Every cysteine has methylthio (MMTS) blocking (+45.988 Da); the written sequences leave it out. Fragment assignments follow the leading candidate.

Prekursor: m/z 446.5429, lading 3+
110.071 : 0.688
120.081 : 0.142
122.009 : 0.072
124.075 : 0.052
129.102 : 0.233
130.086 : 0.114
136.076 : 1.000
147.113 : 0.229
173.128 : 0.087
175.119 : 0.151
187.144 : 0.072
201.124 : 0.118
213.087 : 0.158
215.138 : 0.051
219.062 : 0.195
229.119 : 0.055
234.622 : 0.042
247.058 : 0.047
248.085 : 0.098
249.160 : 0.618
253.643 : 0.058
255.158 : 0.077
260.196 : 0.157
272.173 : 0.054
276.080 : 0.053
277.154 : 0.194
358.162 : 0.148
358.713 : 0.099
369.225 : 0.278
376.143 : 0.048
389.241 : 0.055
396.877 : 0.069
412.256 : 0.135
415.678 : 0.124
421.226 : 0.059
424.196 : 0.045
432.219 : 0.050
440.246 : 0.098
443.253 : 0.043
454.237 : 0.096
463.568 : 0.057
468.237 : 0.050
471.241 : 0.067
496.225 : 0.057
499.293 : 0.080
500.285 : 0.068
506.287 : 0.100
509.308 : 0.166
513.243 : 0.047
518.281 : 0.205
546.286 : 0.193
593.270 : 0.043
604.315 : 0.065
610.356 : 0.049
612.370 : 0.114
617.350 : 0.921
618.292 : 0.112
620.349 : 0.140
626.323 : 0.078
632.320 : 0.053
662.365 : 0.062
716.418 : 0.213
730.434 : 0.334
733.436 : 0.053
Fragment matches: 136.076 is immonium Y | 110.071 is immonium H | 369.225 is y3 | 716.418 is y6 | 219.062 is a2 | 546.286 is y9^2+ | 175.119 is y1 | 506.287 is y4 | 358.713 is y6^2+ | 440.246 is y7^2+ | 122.009 is a1 | 396.877 is y10^3+ | 253.643 is y4^2+ | 272.173 is y2 | 247.058 is b2
Possible identities: {"CPPDYPIHPPR": 0.99}
Modifications: only the fixed ones
Chemical formula: C60H88N16O15S2
Calculated mass: 1336.6056 Da
Precursor error: +0.9 ppm
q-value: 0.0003
Protein: Ubiquitin-conjugating enzyme E2 Z (Ube2z, Q3B7D1)
Protein's organism: Rattus norvegicus
Measured neutral mass: 1336.607 Da
Residues whose order the peaks leave open: P3-D4, P6-I7
Likely co-fragmented peptide: YLVEEIK/2 at m/z 447.25, with 147.113 is y1 | 260.196 is y2 | 277.154 is b2 | 389.241 is y3 | 518.281 is y4 | 617.350 is y5 | 730.434 is y6

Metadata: The sample was prepared from Rattus norvegicus. The study asks how a spontaneous nonsense mutation in the Tuft1 gene, found in the BXH6 recombinant inbred rat strain, affects glucose and lipid metabolism. Liver proteomes of four wild-type and four Tuft1 mutant BXH6 rats were compared by label-free DDA proteomics. Recorded for this sample: strain: BXH6 recombinant inbred; material: liver; genotype: wild type. Digestion enzyme: trypsin. Note that the data were acquired on Orbitrap Exploris 480 with HCD fragmentation.